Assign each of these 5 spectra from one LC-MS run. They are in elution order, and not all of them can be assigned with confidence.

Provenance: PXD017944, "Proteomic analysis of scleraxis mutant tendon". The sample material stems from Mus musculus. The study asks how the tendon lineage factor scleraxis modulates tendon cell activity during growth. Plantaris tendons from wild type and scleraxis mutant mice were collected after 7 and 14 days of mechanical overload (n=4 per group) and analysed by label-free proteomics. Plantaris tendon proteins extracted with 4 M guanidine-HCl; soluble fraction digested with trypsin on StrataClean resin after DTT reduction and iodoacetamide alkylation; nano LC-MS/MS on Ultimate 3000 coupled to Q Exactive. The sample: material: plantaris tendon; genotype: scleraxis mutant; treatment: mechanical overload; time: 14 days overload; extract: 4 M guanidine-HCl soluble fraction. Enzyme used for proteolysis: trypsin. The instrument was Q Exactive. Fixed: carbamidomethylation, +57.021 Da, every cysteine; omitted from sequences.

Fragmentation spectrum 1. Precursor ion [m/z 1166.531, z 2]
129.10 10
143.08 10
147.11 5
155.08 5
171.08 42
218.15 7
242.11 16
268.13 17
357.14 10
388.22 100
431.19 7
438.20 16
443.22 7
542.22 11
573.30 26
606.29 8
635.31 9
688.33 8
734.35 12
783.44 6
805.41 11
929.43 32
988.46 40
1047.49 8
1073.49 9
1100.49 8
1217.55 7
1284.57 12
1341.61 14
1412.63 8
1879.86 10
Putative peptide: unknown
Observed mass: 2331.047 Da

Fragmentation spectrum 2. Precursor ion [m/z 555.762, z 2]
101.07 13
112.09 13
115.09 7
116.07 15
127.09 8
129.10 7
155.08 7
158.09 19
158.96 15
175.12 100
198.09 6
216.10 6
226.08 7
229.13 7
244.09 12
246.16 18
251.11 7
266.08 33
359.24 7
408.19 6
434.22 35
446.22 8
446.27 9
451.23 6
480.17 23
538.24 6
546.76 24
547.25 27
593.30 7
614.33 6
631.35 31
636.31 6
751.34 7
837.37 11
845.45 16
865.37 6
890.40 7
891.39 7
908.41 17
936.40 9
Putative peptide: none found
Observed mass: 1109.509 Da

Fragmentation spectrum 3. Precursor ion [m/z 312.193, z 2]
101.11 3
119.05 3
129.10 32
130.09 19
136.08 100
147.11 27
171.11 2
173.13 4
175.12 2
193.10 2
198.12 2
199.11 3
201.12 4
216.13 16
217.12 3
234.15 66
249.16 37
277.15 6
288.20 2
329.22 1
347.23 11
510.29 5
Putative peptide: not identified
Observed mass: 622.371 Da

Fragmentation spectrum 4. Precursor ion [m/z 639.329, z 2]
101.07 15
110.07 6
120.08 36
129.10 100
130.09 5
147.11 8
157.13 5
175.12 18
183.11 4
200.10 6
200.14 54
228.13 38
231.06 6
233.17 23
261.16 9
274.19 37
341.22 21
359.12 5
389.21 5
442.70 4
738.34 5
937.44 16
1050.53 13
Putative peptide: unknown
Observed mass: 1276.643 Da

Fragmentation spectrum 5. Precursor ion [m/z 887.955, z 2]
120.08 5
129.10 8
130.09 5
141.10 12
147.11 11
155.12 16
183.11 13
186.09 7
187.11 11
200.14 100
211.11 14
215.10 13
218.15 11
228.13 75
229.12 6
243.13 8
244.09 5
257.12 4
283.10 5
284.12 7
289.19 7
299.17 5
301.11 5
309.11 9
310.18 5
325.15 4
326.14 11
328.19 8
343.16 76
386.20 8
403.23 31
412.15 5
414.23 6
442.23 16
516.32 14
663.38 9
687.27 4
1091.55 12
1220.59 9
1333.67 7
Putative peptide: no confident match
Observed mass: 1773.895 Da